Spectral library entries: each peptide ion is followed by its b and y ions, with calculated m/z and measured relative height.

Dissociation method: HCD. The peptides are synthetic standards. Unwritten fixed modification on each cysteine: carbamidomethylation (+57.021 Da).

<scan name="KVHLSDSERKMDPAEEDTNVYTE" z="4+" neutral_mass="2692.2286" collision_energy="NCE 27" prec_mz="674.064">
<mz_values>148.060 228.171 249.108 365.230 412.171 476.242 532.272 575.286 618.300 656.642 680.373 690.325 713.859 728.339 761.362 797.904 815.717 849.399 862.425 1034.984 1092.005 1141.540</mz_values>
<intensity_values>48 4 91 4 12 7 14 15 9 13 5 13 30 100 62 6 11 5 14 9 45 22</intensity_values>
<label>"y1" "b2" "y2" "b3" "y3" "b12^3" "b14^3" "b15^3" "b16^3" "b17^3" "b6" "b18^3" "b12^2" "b19^3" "b20^3" "b14^2" "b21^3" "b22^3" "b15^2" "b18^2" "b19^2" "b20^2"</label>
</scan>

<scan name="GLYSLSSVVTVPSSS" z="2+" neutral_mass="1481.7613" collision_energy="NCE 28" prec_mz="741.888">
<mz_values>106.050 171.113 193.082 280.114 334.176 377.167 421.208 476.235 534.292 577.283 621.324 676.351 807.425 906.493 1007.541 1106.609</mz_values>
<intensity_values>2 2 7 4 2 100 3 7 2 2 3 4 3 3 3 2</intensity_values>
<label>"y1" "b2" "y2" "y3" "b3" "y4" "b4" "y5" "b5" "y6" "b6" "y7" "b8" "b9" "b10" "b11"</label>
</scan>

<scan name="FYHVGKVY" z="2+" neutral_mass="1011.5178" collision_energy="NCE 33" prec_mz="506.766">
<mz_values>182.081 281.150 311.139 351.700 416.229 433.232 448.198 466.266 547.266 565.334 604.288 702.393 732.383 831.451</mz_values>
<intensity_values>100 15 6 72 12 13 83 23 16 17 12 34 19 7</intensity_values>
<label>"y1" "y2" "b2" "y6^2" "b7^2" "y7^2" "b3" "y4" "b4" "y5" "b5" "y6" "b6" "b7"</label>
</scan>

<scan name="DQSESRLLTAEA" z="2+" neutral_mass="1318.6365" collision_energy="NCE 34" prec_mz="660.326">
<mz_values>219.098 244.093 290.135 331.125 352.154 391.182 408.696 465.238 515.762 703.301 773.452 816.385 860.484 929.469 989.526 1030.516 1076.558 1101.553 1230.596</mz_values>
<intensity_values>26 98 14 14 12 12 5 5 9 37 7 35 37 65 23 40 100 49 2</intensity_values>
<label>"y2" "b2" "y3" "b3" "b6^2" "y4" "b7^2" "b8^2" "b9^2" "b6" "y7" "b7" "y8" "b8" "y9" "b9" "y10" "b10" "b11"</label>
</scan>